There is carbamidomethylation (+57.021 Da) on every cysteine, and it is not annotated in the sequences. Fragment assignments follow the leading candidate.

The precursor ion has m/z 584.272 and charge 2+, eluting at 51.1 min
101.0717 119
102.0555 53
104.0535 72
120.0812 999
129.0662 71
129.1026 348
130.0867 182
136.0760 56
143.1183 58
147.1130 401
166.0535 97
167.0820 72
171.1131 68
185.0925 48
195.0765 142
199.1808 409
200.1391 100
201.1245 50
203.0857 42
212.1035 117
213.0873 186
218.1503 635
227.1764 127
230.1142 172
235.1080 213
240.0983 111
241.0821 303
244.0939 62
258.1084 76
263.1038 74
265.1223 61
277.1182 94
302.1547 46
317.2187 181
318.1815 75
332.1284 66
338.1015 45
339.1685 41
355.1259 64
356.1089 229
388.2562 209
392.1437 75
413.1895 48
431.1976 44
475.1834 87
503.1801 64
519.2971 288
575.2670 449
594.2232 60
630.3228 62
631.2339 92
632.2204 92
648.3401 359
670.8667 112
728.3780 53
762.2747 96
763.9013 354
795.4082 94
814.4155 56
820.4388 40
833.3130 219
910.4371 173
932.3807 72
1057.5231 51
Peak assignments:
a(1)	101.0717
imm. E	102.0555
imm. M	104.0535
imm. F	120.0812
y(1)-H2O	129.1026
y(1)-NH3	130.0867
internal-AV-CO	143.1183
y(1)	147.1130
internal-AV	171.1131
y(2)-H2O	200.1391
y(2)-NH3	201.1245
internal-MA	203.0857
y(2)	218.1503
a(2)	230.1142
internal-DF-CO	235.1080
b(2)-H2O	240.0983
b(2)-NH3	241.0821
b(2)	258.1084
internal-DF	263.1038
internal-FE	277.1182
internal-MAV	302.1547
y(3)	317.2187
internal-EMA	332.1284
b(3)-H2O	355.1259
b(3)-NH3	356.1089
y(4)	388.2562
internal-EDF	392.1437
internal-EMAV	431.1976
b(4)-NH3	503.1801
y(5)	519.2971
precursor-H2O^2	575.2670
y(6)-H2O	630.3228
b(5)-H2O	631.2339
b(5)-NH3	632.2204
y(6)	648.3401
b(6)-H2O	762.2747
y(7)	795.4082
b(7)-H2O	833.3130
y(8)	910.4371
b(8)-H2O	932.3807
Proposed peptides:
1) QEDFEMAVAK - 0.99
Mods: none
Formula: C50H78N12O18S
Theoretical neutral mass: 1166.5278 Da
Share of listed intensity explained: 74%
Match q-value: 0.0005
Specificity: one end was not made by the enzyme
Order not shown by the fragments: Q1-E2

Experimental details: Species: Marchantia polymorpha. The enzyme used for digestion was trypsin. Spectra were acquired by HCD fragmentation; the instrument was Q Exactive.